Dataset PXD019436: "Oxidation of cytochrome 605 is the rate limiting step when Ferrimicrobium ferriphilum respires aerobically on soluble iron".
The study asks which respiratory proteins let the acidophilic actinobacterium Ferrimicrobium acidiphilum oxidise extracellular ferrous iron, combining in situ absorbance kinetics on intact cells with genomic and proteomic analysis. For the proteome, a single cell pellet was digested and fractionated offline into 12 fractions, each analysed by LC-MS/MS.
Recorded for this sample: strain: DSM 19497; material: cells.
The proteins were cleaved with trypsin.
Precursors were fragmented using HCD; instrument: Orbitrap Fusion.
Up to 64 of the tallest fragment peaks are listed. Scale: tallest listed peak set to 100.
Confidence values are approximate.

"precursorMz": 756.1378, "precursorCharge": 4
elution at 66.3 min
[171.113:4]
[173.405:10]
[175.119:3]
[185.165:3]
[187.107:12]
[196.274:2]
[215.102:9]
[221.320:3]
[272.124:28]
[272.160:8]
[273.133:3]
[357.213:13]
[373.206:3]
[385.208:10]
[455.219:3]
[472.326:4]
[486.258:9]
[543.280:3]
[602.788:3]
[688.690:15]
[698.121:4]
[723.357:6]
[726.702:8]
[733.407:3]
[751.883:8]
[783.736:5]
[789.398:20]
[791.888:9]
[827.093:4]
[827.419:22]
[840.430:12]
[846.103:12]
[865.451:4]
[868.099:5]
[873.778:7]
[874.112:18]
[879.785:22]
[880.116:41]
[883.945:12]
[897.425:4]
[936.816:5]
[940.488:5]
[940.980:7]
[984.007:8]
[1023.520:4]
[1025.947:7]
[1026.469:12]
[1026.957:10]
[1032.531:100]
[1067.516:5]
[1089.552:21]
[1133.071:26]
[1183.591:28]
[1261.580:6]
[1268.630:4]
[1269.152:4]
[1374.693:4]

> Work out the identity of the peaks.
y1 +R	175.119
y4 +LAL	472.326
y7 +DYD	865.451
y9 +SD	1067.516
y10++ +H	602.788
y11 +G	1261.580
y13++ +AI	723.357
y14++ +H	791.888
y16++ +LA	883.945
y17++ +I	940.488
y18++ +S	984.007
y19++ +P	1032.531
y19+++	688.690
y20++ +N	1089.552
y20+++	726.702
y21++ +S	1133.071
y22++ +T	1183.591
y22+++	789.398
y23+++ +L	827.093
y24++ +G	1268.630
y24+++	846.103
y25+++ +T	879.785
b2 +DV	215.102
b3 +G	272.124
b4 +I	385.208
b5 +T	486.258
b6 +G	543.280
y19-H2O++	1023.520
a2	187.107
a4	357.213
p-NH3++++	751.883
internal GI	171.113
internal GIT	272.160
internal TGLT	373.206
y25+++ M+1	880.116

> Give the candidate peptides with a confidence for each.
* DVGITGLTSNPSILAHAIGHSDDYDLALR: 0.99

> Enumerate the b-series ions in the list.
b2, b3, b4, b5 and b6.

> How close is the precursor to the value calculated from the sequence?
Compared with the calculated m/z (756.1374), the error amounts to +0.6 ppm.

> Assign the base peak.
At m/z 1032.531 the ion is y19++, which denotes the last 19 residues (PSILAHAIGHSDDYDLALR), charge 2+.

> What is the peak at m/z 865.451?
The ion at m/z 865.451 is y7, corresponding to the last 7 residues (DYDLALR), charge 1+.